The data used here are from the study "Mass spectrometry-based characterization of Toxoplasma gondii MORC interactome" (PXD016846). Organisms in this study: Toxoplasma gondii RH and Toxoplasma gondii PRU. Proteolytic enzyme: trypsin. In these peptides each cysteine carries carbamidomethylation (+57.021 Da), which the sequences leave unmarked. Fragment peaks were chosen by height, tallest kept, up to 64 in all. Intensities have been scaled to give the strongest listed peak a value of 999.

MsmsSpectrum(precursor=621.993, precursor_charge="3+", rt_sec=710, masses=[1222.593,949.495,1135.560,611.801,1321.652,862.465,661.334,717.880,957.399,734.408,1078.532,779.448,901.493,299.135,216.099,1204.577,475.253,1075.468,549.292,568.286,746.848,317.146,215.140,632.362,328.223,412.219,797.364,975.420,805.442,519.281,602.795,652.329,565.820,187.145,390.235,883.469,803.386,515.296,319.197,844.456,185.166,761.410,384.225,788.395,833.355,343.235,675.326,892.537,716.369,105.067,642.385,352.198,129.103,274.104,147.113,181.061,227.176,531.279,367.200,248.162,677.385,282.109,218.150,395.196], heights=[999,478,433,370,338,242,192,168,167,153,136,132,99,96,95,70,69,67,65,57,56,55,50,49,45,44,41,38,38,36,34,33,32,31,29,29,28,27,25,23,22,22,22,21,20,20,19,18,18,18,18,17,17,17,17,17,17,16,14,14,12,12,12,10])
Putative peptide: SQTIIVSGESGAGKTEATK
Match confidence: 99%
Alternative assignments: none
Formula: C77H134N22O31; Bonds covered: 16 of 18; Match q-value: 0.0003; Order not shown by the fragments: S1-Q2, T15-E16
Interpreted peaks: y1-18 = 129.103, y1 = 147.113, int TI-28 = 187.145, int TI = 215.140, b2 = 216.099, int II = 227.176, y2 = 248.162, int SGE = 274.104, b3-18 = 299.135, b3 = 317.146, y3 = 319.197, int TII = 328.223, b4-18 = 412.219, y10^2+ = 475.253, y5-18 = 531.279, y5 = 549.292, y12^2+ = 568.286, y13-18^2+ = 602.795, y13^2+ = 611.801, b6 = 642.385, y14-18^2+ = 652.329, y14^2+ = 661.334, y6 = 677.385, y15^2+ = 717.880, y7 = 734.408, y8 = 805.442, y9-18 = 844.456, y9 = 862.465, y10 = 949.495, y11 = 1078.532, y12 = 1135.560, y13-18 = 1204.577, y13 = 1222.593, y14 = 1321.652
Probably co-isolated: EAATSREDDEELETAAK (3+, m/z 622.28): y2 = 218.150, y4 = 390.235, y5 = 519.281, y6 = 632.362, y7 = 761.410